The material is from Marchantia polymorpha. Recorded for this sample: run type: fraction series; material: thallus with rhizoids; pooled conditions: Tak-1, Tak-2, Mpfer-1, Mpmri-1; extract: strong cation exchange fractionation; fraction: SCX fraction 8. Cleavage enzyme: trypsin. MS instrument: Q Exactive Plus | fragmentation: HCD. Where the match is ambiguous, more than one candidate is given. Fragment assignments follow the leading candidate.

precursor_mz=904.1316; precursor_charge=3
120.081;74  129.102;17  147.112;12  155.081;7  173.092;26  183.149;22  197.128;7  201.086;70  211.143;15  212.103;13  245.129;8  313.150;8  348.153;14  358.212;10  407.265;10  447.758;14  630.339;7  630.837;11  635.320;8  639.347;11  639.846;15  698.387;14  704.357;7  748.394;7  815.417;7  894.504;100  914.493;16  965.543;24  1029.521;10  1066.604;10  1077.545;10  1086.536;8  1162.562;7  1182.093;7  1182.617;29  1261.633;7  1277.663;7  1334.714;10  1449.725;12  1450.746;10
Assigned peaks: 147.112 = y1, 407.265 = y3, 698.387 = y5, 894.504 = y7, 447.758 = y7++, 965.543 = y8, 1066.604 = y9, 639.347 = y11++, 1334.714 = y12, 1449.725 = y13, 201.086 = b2, 348.153 = b3, 1162.562 = b10, 1261.633 = b11, 129.102 = y1-H2O, 630.339 = y11-H2O++, 630.837 = y11-NH3++, 1029.521 = b9-H2O, 173.092 = a2, 155.081 = int(GP), 183.149 = int(PI-CO), 197.128 = int(PV), 211.143 = int(PI), 212.103 = int(PN), 245.129 = int(FP), 313.150 = int(PNT), 358.212 = int(FPI), 635.320 = int(PVYQF), 120.081 = imm. F, 639.846 = y11++ isotope
Call: AEFPIFDKVDVN[Deamidated]GPNTAPVYQFLK (0.98)
Mods: deamidation on N12; Elemental formula: C128H188N28O37; Calculated monoisotopic mass: 2709.3690 Da; Precursor mass error: +1.5 ppm; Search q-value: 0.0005; Measured neutral mass: 2709.373 Da; Order not shown by the fragments: A1-E2, P4-D10, P14-N15, P18-V19, Y20-Q21, F22-L23